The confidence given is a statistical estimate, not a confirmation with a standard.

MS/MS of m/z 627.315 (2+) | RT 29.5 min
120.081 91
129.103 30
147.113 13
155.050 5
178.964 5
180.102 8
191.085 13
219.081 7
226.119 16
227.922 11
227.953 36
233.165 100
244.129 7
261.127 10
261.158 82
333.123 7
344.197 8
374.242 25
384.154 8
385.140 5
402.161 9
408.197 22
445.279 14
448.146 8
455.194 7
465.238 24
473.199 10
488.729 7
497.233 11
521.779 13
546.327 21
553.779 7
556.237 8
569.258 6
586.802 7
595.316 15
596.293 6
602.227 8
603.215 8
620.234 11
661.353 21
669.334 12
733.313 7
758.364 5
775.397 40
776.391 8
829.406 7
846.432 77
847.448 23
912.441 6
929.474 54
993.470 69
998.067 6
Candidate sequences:
  FLM(ox)ANDTAINK | 99%
Modifications: oxidation on M3
Elemental formula: C54H88N14O18S
Monoisotopic mass: 1252.6122 Da
Backbone bonds with an ion: 10 of 10
Taxon: Heterocephalus glaber
Precursor neutral mass: 1252.615 Da
Residues whose order the peaks leave open: none
Peak labels:
233.17	a2
120.08	F immonium
261.16	b2
846.43	y8
993.47	b9
929.47	y9-CH4SO
775.40	y7
129.10	y1-H2O
374.24	y3
465.24	y9-CH4SO++
408.20	b3
661.35	y6
546.33	y5
595.32	precursor-CH4SO++
445.28	y4
521.78	y10-CH4SO++
191.09	int(M(ox)A-CO)
147.11	y1
497.23	y9++
261.13	int(LM(ox))
402.16	int(ANDT)
344.20	b3-CH4SO
244.13	y2-NH3
829.41	y8-NH3
488.73	y9-NH3++
219.08	int(M(ox)A)
333.12	int(M(ox)AN)
553.78	y10++
758.36	y7-NH3

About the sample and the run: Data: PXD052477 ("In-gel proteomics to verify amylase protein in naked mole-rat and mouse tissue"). The study's record names Mus musculus and Heterocephalus glaber. Sample details: extract: in-gel tryptic digest. Proteolytic enzyme: trypsin. MS2 spectra: HCD, acquired on Orbitrap Exploris 480.